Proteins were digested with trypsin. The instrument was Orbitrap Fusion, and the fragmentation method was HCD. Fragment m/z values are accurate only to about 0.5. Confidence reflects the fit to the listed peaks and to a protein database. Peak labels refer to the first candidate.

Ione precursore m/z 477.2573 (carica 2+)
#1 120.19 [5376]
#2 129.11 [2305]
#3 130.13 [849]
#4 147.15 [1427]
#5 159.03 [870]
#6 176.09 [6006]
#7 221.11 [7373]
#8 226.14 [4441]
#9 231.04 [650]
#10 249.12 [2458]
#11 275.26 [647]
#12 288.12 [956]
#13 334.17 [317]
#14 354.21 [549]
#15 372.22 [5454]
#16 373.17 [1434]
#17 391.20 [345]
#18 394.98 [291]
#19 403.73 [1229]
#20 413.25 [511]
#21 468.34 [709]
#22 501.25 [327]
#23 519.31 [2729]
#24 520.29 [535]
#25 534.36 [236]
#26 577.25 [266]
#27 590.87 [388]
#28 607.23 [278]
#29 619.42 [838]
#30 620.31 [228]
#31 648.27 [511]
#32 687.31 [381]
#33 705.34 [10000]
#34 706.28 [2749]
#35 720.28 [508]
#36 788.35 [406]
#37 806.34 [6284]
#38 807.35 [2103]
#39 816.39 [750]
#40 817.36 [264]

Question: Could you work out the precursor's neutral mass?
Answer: The m/z less the proton mass (1.00728), all multiplied by 2, is 952.500 Da.

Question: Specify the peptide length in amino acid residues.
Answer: 8 residues in total.

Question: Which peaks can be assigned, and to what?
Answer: y1 at 147.15, y2 at 275.26, y3 at 372.22, y4 at 519.31, y5 at 648.27, y6 at 705.34, y7 at 806.34, y7^2 at 403.73, b2 at 249.12, y1-H2O at 129.11, y3-H2O at 354.21, y4-H2O at 501.25, y6-H2O at 687.31, y7-H2O at 788.35, b2-H2O at 231.04, b3-H2O at 288.12, a2 at 221.11, precursor-H2O^2 at 468.34, y3+i at 373.17, y4+i at 520.29, y6+i at 706.28

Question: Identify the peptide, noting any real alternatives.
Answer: FTGEFPKK - 99%

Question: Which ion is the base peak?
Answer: The m/z 705.34 peak is y6, meaning the last 6 residues (GEFPKK), charge 1+.

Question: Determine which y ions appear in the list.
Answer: y1, y2, y3, y4, y5, y6 and y7.